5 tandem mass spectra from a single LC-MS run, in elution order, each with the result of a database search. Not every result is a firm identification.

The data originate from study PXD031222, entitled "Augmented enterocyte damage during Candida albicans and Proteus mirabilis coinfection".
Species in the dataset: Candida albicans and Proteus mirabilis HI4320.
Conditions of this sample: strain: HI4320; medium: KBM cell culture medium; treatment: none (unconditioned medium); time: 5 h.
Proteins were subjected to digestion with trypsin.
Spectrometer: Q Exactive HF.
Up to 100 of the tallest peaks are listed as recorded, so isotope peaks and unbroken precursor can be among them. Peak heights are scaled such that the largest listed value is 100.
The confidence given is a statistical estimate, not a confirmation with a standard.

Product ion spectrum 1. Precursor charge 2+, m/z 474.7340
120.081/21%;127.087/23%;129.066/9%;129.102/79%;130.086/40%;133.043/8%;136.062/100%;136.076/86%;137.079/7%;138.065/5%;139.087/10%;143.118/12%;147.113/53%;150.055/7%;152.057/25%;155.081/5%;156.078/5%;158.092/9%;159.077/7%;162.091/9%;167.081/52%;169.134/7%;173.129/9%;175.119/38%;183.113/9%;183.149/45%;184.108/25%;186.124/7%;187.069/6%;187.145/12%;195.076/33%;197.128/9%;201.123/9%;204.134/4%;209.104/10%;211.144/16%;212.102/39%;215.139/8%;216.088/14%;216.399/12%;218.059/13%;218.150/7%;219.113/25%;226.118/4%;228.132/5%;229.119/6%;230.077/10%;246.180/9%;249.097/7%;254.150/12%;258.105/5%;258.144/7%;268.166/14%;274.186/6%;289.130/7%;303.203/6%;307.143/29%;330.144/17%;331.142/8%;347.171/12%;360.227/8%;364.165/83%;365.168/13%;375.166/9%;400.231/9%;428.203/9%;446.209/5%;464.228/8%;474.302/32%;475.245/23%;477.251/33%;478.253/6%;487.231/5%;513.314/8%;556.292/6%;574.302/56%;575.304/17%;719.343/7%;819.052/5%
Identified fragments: 147.113 is y1 +K | 307.143 is y2 +C(cam) | 364.165 is y3 +G | 477.251 is y4 +I | 574.302 is y5 +P | 155.081 is b1 +(+26)-Q | 212.102 is b2 +G | 375.166 is b3 +Y | 129.102 is y1-H2O | 130.086 is y1-NH3 | 289.130 is y2-H2O | 195.076 is b2-NH3 | 127.087 is a1 | 184.108 is a2 | 347.171 is a3 | 268.166 is PIG internal | 331.142 is IGC(cam) internal | 133.043 is imm C(cam) | 136.076 is imm Y | 137.079 is imm Y M+1 | 365.168 is y3 M+1 | 478.253 is y4 M+1 | 575.304 is y5 M+1
Top candidate: (+26)-QGYPIGC(cam)K, 0.90

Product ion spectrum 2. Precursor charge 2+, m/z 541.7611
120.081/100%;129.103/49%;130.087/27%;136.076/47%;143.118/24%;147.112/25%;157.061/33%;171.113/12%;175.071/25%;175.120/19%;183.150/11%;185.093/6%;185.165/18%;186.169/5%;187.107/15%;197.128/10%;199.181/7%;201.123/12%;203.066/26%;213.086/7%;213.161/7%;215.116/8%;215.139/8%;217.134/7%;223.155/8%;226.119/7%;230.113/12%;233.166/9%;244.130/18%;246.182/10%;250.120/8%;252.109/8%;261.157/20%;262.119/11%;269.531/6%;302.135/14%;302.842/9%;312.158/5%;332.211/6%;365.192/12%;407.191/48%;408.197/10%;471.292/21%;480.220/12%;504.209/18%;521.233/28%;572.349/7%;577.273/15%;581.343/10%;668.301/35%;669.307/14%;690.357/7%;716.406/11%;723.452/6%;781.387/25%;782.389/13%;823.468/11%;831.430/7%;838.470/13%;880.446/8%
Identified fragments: 147.112 is y1 +K | 244.130 is y2 +N(-nh3) | 407.191 is y3 +Y | 521.233 is y4 +N | 668.301 is y5 +F | 781.387 is y6 +L | 880.446 is y7 +V | 203.066 is b2 +SD | 302.135 is b3 +V | 129.103 is y1-H2O | 130.087 is y1-NH3 | 226.119 is y2-H2O | 504.209 is y4-NH3 | 175.071 is a2 | 185.165 is VL-CO internal | 213.161 is VL internal | 233.166 is LF-CO internal | 261.157 is LF internal | 262.119 is FN internal | 120.081 is imm F | 136.076 is imm Y | 186.169 is VL-CO internal M+1 | 408.197 is y3 M+1 | 669.307 is y5 M+1 | 782.389 is y6 M+1
Top candidate: SDVLFNYN(-nh3)K, 0.55; or SDVLFN(-nh3)YNK, 0.15
Same sequence; the site is what is uncertain.

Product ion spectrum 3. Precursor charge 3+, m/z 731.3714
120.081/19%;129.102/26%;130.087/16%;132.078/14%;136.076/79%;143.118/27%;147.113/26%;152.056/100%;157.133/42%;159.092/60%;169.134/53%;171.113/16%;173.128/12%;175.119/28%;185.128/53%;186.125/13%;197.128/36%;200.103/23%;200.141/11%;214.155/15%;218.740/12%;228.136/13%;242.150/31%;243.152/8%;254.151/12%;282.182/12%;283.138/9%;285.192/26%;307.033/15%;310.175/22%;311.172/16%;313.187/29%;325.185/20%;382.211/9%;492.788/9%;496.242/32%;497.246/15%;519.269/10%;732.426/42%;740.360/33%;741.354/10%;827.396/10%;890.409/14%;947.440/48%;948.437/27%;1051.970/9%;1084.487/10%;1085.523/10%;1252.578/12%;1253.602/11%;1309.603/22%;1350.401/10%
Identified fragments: 175.119 is y1 +R | 519.269 is y4 +AC(cam)L | 890.409 is y8 | 947.440 is y9 +G | 1084.487 is y10 +H | 1252.578 is y12 +PA | 1309.603 is y13 +G | 185.128 is b2 +IA | 313.187 is b4 +AG | 157.133 is a2 | 285.192 is a4 | 200.103 is AAG internal | 242.150 is AGI internal | 159.092 is imm W | 243.152 is AGI internal M+1 | 948.437 is y9 M+1
Top candidate: IAAGIASLWGPAHGGANEAC(cam)LR, 0.90

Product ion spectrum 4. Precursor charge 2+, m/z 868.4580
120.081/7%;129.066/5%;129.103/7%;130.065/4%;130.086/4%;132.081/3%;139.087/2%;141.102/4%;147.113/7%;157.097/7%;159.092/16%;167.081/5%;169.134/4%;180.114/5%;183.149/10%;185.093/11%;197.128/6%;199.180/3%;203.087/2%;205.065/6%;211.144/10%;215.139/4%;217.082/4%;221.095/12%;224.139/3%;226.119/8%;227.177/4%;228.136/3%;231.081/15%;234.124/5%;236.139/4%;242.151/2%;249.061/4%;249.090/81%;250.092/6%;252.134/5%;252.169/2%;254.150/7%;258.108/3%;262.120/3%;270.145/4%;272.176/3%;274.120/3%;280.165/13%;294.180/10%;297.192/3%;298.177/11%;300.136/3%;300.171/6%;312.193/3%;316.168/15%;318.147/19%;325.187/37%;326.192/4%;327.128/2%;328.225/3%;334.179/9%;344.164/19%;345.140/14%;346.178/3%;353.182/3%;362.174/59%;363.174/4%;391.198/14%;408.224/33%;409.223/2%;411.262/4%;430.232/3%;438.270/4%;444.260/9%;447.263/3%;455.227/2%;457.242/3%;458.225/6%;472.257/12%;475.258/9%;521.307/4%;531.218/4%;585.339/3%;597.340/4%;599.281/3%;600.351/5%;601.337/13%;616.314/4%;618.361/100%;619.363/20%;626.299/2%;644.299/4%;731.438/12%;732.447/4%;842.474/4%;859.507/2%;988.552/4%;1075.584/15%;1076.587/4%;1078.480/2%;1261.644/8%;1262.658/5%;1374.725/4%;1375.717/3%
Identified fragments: 147.113 is y1 +K | 294.180 is y2 +F | 408.224 is y3 +N | 521.307 is y4 +I | 618.361 is y5 +P | 731.438 is y6 +L | 859.507 is y7 +Q | 988.552 is y8 +E | 1075.584 is y9 +S | 1261.644 is y10 +W | 1374.725 is y11 +L | 249.090 is b2 +M(ox)T | 362.174 is b3 +I | 475.258 is b4 +L | 129.103 is y1-H2O | 130.086 is y1-NH3 | 391.198 is y3-NH3 | 601.337 is y5-NH3 | 842.474 is y7-NH3 | 185.093 is b2-CH4SO | 231.081 is b2-H2O | 298.177 is b3-CH4SO | 344.164 is b3-H2O | 411.262 is b4-CH4SO | 457.242 is b4-H2O | 597.340 is b5-CH4SO | 221.095 is a2 | 334.179 is a3 | 447.263 is a4 | 183.149 is LP-CO internal | 197.128 is TI-H2O internal | 199.180 is IL-CO internal | 211.144 is LP internal | 215.139 is TI internal | 217.082 is SE internal | 227.177 is IL internal | 228.136 is IN internal | 234.124 is NF-CO internal | 242.151 is QL internal | 258.108 is EQ internal | 262.120 is NF internal | 272.176 is LW-CO internal | 274.120 is WS internal | 300.171 is LW internal | 325.187 is PIN internal | 327.128 is SEQ-H2O internal | 328.225 is TIL internal | 345.140 is SEQ internal | 438.270 is LPIN internal | 458.225 is SEQL internal | 472.257 is PINF internal | 531.218 is WSEQ internal | 120.081 is imm F | 159.092 is imm W | 250.092 is b2 M+1 | 326.192 is PIN internal M+1 | 363.174 is b3 M+1 | 409.223 is y3 M+1 | 619.363 is y5 M+1 | 732.447 is y6 M+1 | 1076.587 is y9 M+1 | 1262.658 is y10 M+1 | 1375.717 is y11 M+1
Top candidate: M(ox)TILWSEQLPINFK, 0.99

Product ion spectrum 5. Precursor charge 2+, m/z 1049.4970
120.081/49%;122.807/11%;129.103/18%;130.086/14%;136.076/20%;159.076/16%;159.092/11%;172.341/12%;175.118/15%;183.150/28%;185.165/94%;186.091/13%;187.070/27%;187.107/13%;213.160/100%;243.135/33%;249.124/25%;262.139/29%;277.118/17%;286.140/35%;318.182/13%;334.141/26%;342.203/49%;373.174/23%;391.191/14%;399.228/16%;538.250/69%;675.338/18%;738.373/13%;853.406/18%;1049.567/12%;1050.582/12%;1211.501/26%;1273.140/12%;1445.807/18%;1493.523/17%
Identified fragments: 262.139 is y2 +DK | 538.250 is y4 +FE | 738.373 is y6 +TV | 853.406 is y7 +D | 1211.501 is y10 +NDE | 213.160 is b2 +VL | 342.203 is b3 +E | 675.338 is b6 +FAD | 129.103 is y1-H2O | 130.086 is y1-NH3 | 373.174 is y3-H2O | 185.165 is a2 | 159.076 is AD-CO internal | 187.070 is AD internal | 243.135 is LE internal | 249.124 is EF-CO internal | 277.118 is EF internal | 286.140 is ADV internal | 334.141 is FAD internal | 120.081 is imm F
Top candidate: VLEFADVINDEDTVFEDK, 0.90